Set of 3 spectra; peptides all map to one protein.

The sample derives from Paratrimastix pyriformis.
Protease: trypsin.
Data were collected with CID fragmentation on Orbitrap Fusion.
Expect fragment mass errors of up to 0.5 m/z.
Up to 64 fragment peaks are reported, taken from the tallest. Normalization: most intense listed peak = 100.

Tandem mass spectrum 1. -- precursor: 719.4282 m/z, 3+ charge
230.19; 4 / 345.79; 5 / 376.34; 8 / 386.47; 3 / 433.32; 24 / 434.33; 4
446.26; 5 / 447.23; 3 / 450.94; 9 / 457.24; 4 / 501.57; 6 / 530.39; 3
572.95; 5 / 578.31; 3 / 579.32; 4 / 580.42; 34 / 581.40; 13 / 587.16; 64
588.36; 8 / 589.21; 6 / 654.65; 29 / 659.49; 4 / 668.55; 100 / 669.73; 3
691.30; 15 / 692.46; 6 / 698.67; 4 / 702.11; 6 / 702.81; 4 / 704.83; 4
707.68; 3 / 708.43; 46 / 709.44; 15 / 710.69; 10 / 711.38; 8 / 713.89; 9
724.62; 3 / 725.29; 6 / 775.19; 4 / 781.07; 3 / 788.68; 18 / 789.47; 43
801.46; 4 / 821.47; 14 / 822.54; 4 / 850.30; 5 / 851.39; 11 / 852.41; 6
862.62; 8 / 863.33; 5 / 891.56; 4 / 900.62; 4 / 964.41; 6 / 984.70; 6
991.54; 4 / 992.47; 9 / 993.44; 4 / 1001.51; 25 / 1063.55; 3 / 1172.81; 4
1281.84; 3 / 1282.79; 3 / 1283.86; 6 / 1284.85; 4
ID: (+229.16)-K(+229.16)LAETGNYIQFGK(+229.16)
Chance of being right: 99%
Runners-up: none
Marked peaks:
230.19; 4 (none) / 345.79; 5 (none) / 376.34; 8 (y1) / 386.47; 3 (b3(2+)) / 433.32; 24 (y2) / 434.33; 4 (y2 13C)
446.26; 5 (none) / 447.23; 3 (none) / 450.94; 9 (b4(2+)) / 457.24; 4 (none) / 501.57; 6 (none) / 530.39; 3 (none)
572.95; 5 (none) / 578.31; 3 (none) / 579.32; 4 (none) / 580.42; 34 (y3) / 581.40; 13 (y3 13C) / 587.16; 64 (b7(2+))
588.36; 8 (none) / 589.21; 6 (none) / 654.65; 29 (none) / 659.49; 4 (none) / 668.55; 100 (b8(2+)) / 669.73; 3 (none)
691.30; 15 (y4-NH3) / 692.46; 6 (y4-NH3 13C) / 698.67; 4 (none) / 702.11; 6 (none) / 702.81; 4 (none) / 704.83; 4 (none)
707.68; 3 (none) / 708.43; 46 (y4) / 709.44; 15 (y4 13C) / 710.69; 10 (none) / 711.38; 8 (none) / 713.89; 9 (none)
724.62; 3 (none) / 725.29; 6 (none) / 775.19; 4 (none) / 781.07; 3 (none) / 788.68; 18 (b10(2+)) / 789.47; 43 (none)
801.46; 4 (none) / 821.47; 14 (y5) / 822.54; 4 (y5 13C) / 850.30; 5 (none) / 851.39; 11 (none) / 852.41; 6 (none)
862.62; 8 (b11(2+)) / 863.33; 5 (none) / 891.56; 4 (none) / 900.62; 4 (b4) / 964.41; 6 (none) / 984.70; 6 (none)
991.54; 4 (none) / 992.47; 9 (none) / 993.44; 4 (none) / 1001.51; 25 (b5) / 1063.55; 3 (none) / 1172.81; 4 (b7)
1281.84; 3 (none) / 1282.79; 3 (none) / 1283.86; 6 (none) / 1284.85; 4 (none)

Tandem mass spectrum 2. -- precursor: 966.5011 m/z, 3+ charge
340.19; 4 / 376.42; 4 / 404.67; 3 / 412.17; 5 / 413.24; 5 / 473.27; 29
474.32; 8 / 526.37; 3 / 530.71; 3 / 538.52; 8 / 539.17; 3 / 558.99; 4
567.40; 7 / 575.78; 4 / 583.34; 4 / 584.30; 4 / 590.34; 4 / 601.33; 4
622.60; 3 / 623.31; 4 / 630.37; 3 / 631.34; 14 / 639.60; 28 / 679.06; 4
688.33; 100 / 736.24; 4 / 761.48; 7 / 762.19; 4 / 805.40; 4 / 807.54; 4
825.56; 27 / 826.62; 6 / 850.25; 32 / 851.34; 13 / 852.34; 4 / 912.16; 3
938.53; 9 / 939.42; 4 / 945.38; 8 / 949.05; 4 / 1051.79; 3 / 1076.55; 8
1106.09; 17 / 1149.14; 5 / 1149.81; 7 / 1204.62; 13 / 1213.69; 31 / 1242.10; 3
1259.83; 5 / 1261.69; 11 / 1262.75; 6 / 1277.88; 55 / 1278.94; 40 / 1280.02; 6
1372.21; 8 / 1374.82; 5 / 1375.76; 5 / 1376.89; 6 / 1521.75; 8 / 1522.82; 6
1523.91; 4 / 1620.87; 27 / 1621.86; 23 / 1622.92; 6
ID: (+229.16)-WC(+57.02)C(+57.02)NPEGQLFVPELLHSQPK(+229.16)
Chance of being right: 99%
Runners-up: none
Marked peaks:
340.19; 4 (none) / 376.42; 4 (y1) / 404.67; 3 (none) / 412.17; 5 (none) / 413.24; 5 (none) / 473.27; 29 (y2)
474.32; 8 (y2 13C) / 526.37; 3 (y7(2+)) / 530.71; 3 (none) / 538.52; 8 (none) / 539.17; 3 (none) / 558.99; 4 (none)
567.40; 7 (none) / 575.78; 4 (none) / 583.34; 4 (none) / 584.30; 4 (none) / 590.34; 4 (none) / 601.33; 4 (y3)
622.60; 3 (none) / 623.31; 4 (none) / 630.37; 3 (none) / 631.34; 14 (b8(2+)) / 639.60; 28 (y9(2+)) / 679.06; 4 (none)
688.33; 100 (y4) / 736.24; 4 (b3) / 761.48; 7 (b10(2+)) / 762.19; 4 (none) / 805.40; 4 (none) / 807.54; 4 (y5-H2O)
825.56; 27 (y5) / 826.62; 6 (y5 13C) / 850.25; 32 (b4) / 851.34; 13 (b4 13C) / 852.34; 4 (none) / 912.16; 3 (none)
938.53; 9 (y6) / 939.42; 4 (y6 13C) / 945.38; 8 (none) / 949.05; 4 (none) / 1051.79; 3 (y7) / 1076.55; 8 (b6)
1106.09; 17 (none) / 1149.14; 5 (b17(2+)) / 1149.81; 7 (none) / 1204.62; 13 (none) / 1213.69; 31 (none) / 1242.10; 3 (none)
1259.83; 5 (y9-H2O) / 1261.69; 11 (b8 or b19(2+)) / 1262.75; 6 (none) / 1277.88; 55 (y9) / 1278.94; 40 (y9 13C) / 1280.02; 6 (none)
1372.21; 8 (none) / 1374.82; 5 (b9) / 1375.76; 5 (none) / 1376.89; 6 (y10) / 1521.75; 8 (b10) / 1522.82; 6 (b10 13C)
1523.91; 4 (none) / 1620.87; 27 (b11) / 1621.86; 23 (b11 13C) / 1622.92; 6 (none)

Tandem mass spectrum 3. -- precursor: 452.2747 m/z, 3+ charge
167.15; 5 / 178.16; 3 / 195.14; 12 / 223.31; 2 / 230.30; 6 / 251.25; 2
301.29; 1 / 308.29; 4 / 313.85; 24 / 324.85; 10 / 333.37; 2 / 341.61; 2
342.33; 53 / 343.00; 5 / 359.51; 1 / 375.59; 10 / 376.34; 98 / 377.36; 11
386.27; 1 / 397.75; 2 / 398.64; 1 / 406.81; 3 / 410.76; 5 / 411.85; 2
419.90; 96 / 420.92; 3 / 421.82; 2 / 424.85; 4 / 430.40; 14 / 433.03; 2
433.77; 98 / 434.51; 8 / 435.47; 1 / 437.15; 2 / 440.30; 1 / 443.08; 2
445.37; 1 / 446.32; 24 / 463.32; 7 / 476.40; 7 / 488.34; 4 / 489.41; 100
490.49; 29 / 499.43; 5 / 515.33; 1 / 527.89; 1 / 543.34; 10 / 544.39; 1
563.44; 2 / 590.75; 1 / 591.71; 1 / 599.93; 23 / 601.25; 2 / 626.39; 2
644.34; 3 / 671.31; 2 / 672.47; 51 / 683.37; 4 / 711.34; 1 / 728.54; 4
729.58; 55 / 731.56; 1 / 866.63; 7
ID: (+229.16)-AEIEGHIK(+229.16)
Chance of being right: 99%
Runners-up: none
Marked peaks:
167.15; 5 (none) / 178.16; 3 (none) / 195.14; 12 (none) / 223.31; 2 (none) / 230.30; 6 (none) / 251.25; 2 (none)
301.29; 1 (none) / 308.29; 4 (none) / 313.85; 24 (y3(2+)) / 324.85; 10 (none) / 333.37; 2 (none) / 341.61; 2 (none)
342.33; 53 (y4(2+)) / 343.00; 5 (none) / 359.51; 1 (none) / 375.59; 10 (none) / 376.34; 98 (y1) / 377.36; 11 (y1 13C)
386.27; 1 (none) / 397.75; 2 (none) / 398.64; 1 (none) / 406.81; 3 (y5(2+)) / 410.76; 5 (none) / 411.85; 2 (none)
419.90; 96 (none) / 420.92; 3 (none) / 421.82; 2 (none) / 424.85; 4 (b6-H2O(2+)) / 430.40; 14 (b2) / 433.03; 2 (none)
433.77; 98 (b6(2+)) / 434.51; 8 (none) / 435.47; 1 (none) / 437.15; 2 (none) / 440.30; 1 (none) / 443.08; 2 (none)
445.37; 1 (none) / 446.32; 24 (parent-H2O(3+)) / 463.32; 7 (y6(2+)) / 476.40; 7 (none) / 488.34; 4 (none) / 489.41; 100 (y2)
490.49; 29 (none) / 499.43; 5 (none) / 515.33; 1 (none) / 527.89; 1 (none) / 543.34; 10 (b3) / 544.39; 1 (b3 13C)
563.44; 2 (none) / 590.75; 1 (none) / 591.71; 1 (none) / 599.93; 23 (none) / 601.25; 2 (none) / 626.39; 2 (y3)
644.34; 3 (none) / 671.31; 2 (none) / 672.47; 51 (b4) / 683.37; 4 (y4) / 711.34; 1 (none) / 728.54; 4 (none)
729.58; 55 (b5) / 731.56; 1 (none) / 866.63; 7 (b6)

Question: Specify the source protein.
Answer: 4-hydroxyphenylacetate decarboxylase-activating enzyme fusion protein (PAPYR_2001, A0ABQ8UUK9).

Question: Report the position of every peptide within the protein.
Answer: KLAETGNYIQFGK (105-117), AEIEGHIK (197-204), WCCNPEGQLFVPELLHSQPK (871-890).

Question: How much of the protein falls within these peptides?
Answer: In residues: 41 of 1169, or 4%.